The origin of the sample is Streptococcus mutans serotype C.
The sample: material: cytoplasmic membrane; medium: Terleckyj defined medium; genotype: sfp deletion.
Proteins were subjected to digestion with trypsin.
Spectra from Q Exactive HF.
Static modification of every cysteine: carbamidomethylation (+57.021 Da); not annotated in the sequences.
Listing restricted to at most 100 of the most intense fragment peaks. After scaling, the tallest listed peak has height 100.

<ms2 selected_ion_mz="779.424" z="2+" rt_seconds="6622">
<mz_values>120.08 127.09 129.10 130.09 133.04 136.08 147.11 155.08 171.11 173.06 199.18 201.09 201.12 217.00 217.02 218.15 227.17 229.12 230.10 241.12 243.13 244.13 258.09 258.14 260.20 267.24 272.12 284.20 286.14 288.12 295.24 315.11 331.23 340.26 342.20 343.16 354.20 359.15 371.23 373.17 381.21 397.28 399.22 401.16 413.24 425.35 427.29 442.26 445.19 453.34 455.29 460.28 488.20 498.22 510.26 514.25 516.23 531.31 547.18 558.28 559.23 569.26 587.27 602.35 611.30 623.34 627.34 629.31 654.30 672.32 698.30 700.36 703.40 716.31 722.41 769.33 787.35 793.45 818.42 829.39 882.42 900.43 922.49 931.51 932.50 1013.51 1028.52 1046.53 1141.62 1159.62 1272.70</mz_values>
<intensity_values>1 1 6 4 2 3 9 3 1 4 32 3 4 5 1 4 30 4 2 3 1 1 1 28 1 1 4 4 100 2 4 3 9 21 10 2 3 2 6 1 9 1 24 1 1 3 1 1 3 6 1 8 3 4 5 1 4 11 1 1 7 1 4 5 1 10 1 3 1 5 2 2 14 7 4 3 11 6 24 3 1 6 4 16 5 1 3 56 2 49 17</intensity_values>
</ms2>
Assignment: DGIIIDIDTAAEAIK
ID confidence: confident
PTMs: none
Calculated mass: 1556.8298 Da
Protein match: Cell division protein FtsA (ftsA, A0AAX1JZP4)
Measured neutral mass: 1556.833 Da
Peak labels:
129.10  y1-18
130.09  y1-17
147.11  y1
171.11  int. GI
173.06  b2
201.09  int. AE
201.12  int. ID-28
229.12  int. ID
244.13  int. TAA
258.14  a3
260.20  y2
272.12  int. AAE
284.20  int. GII
286.14  b3
288.12  int. DTA
331.23  y3
342.20  int. IID
343.16  int. AAEA
359.15  int. DTAA
371.23  a4
373.17  int. TAAE
381.21  b4-18
397.28  int. GIII
399.22  b4
442.26  y4-18
445.19  int. DIDT
455.29  int. IIID
460.28  y4
531.31  y5
602.35  y6
627.34  b6
703.40  y7
722.41  b7-18
818.42  y8
931.51  y9
1028.52  y10-18
1046.53  y10
1141.62  y11-18
1159.62  y11
1272.70  y12
Another precursor seems to contribute: LLLIIGPCSSDNEEAVLEYAK/3 at m/z 778.73, with y2 218.15, b2 227.17, b3 340.26, b4 453.34, y4 510.26, y5 623.34, y7 793.45, y8 922.49